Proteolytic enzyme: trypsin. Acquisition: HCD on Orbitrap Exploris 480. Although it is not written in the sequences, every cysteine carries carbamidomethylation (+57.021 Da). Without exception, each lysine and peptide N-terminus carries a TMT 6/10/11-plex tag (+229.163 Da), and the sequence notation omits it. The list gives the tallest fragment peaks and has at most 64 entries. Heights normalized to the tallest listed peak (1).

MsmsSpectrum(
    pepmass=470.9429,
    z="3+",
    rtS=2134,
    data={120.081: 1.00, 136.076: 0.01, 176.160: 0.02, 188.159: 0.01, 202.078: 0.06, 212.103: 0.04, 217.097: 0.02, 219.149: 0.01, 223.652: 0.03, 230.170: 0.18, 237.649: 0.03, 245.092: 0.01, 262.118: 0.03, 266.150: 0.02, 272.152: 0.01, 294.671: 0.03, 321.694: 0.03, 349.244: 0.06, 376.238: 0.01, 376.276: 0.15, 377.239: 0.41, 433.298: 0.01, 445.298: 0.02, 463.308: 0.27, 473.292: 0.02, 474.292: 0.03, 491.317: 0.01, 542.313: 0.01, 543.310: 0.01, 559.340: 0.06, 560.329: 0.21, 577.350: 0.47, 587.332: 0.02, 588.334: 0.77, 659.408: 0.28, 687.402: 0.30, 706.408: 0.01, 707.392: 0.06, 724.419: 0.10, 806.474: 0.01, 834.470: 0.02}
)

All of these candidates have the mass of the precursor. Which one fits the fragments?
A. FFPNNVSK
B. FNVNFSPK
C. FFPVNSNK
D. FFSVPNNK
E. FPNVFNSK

E, peptide FPNVFNSK. For the b and y ions, the match counts are 3 for A, 2 for B, 4 for C, 2 for D and 9 for E.

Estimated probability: 0.99
Peak identities: 376.28 is y1 | 463.31 is y2 | 577.35 is y3 | 724.42 is y4 | 377.24 is b1 | 474.29 is b2 | 588.33 is b3 | 687.40 is b4 | 834.47 is b5 | 445.30 is y2-H2O | 559.34 is y3-H2O | 706.41 is y4-H2O | 707.39 is y4-NH3 | 349.24 is a1 | 659.41 is a4 | 806.47 is a5 | 212.10 is internal PN | 262.12 is internal FN | 120.08 is imm F | 230.17 is whole tag